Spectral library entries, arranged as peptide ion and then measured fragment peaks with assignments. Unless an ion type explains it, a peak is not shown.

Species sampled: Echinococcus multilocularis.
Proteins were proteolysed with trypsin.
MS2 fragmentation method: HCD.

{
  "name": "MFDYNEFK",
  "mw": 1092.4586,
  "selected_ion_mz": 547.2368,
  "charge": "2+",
  "msms": {"104.053": [100, "immonium M"],"251.122": [67, "a2"],"120.081": [42, "immonium F"],"129.102": [28, "y1-H2O"],"294.181": [26, "y2"],"815.356": [22, "y6"],"147.112": [18, "y1"],"700.331": [17, "y5"],"84.082": [16, "immonium K-NH3"],"136.075": [14, "immonium Y"],"244.092": [14, "int NE"],"405.215": [13, "y3-H2O"],"537.269": [11, "y4"],"962.419": [10, "y7"],"393.140": [8, "int DYN"],"423.221": [8, "y3"],"130.086": [7, "y1-NH3"],"84.045": [7, "immonium E-H2O"],"522.184": [7, "int DYNE"],"278.113": [6, "int YN"],"102.055": [6, "immonium E"],"87.056": [6, "immonium N"],"226.081": [5, "int NE-H2O"],"276.170": [5, "y2-H2O"],"407.155": [5, "int YNE"],"216.097": [4, "int NE-CO"],"263.103": [4, "int FD"],"520.239": [4, "y4-NH3"],"235.108": [3, "int FD-CO"],"391.160": [3, "int NEF"]}
}
Match probability: 0.99

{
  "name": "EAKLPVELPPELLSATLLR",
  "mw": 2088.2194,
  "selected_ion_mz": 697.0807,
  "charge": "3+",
  "msms": {"605.363": [100, "y11++"],"1112.667": [59, "y10"],"660.402": [53, "y6"],"175.119": [41, "y1"],"773.488": [36, "y7"],"227.103": [30, "int PE"],"1209.718": [23, "y11"],"324.155": [22, "int PPE"],"886.571": [21, "y8"],"767.433": [21, "b7"],"880.520": [20, "b8"],"439.255": [19, "int LPVE"],"326.172": [17, "int PVE"],"197.128": [17, "int PV"],"169.133": [16, "int PV-CO"],"749.418": [15, "b7-H2O"],"573.368": [15, "y5"],"442.264": [14, "b4"],"556.834": [14, "y10++"],"862.493": [14, "b8-H2O"],"437.238": [13, "int ELPP"],"1015.604": [13, "y9"],"215.138": [13, "int TL"],"201.123": [12, "int LS"],"424.253": [12, "b4-H2O"],"288.202": [12, "y2"],"199.108": [12, "int PE-CO"],"199.180": [11, "int LL-CO"],"340.187": [10, "int ELP"],"183.149": [10, "int LP-CO"],"229.118": [10, "int VE"],"227.174": [10, "int LL"],"211.144": [10, "int LP"],"243.134": [10, "int EL"],"195.113": [9, "int PP"],"502.335": [8, "y4"],"173.129": [7, "int LS-CO"],"620.372": [7, "b6-H2O"],"329.182": [7, "b3"]}
}
Match probability: 0.99

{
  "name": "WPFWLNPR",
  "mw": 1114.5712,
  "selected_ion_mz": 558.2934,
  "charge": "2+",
  "msms": {"159.092": [100, "immonium W"],"685.377": [78, "y5"],"86.097": [67, "immonium L/I"],"832.446": [50, "y6"],"499.299": [49, "y4"],"929.498": [45, "y7"],"217.134": [45, "int PF-CO"],"120.081": [39, "immonium F"],"272.172": [28, "y2"],"255.146": [23, "y2-NH3"],"175.119": [22, "y1"],"245.128": [21, "int PF"],"431.206": [21, "b3"],"386.216": [18, "y3"],"256.144": [14, "a2"],"465.256": [12, "y7++"],"369.188": [8, "y3-NH3"],"158.093": [8, "y1-NH3"],"284.140": [6, "b2"],"334.157": [6, "int FW"],"112.087": [5, "immonium R-NH3"],"306.157": [5, "int FW-CO"],"447.239": [4, "int FWL"],"668.355": [4, "y5-NH3"],"413.196": [4, "b3-H2O"]}
}
Match probability: 0.99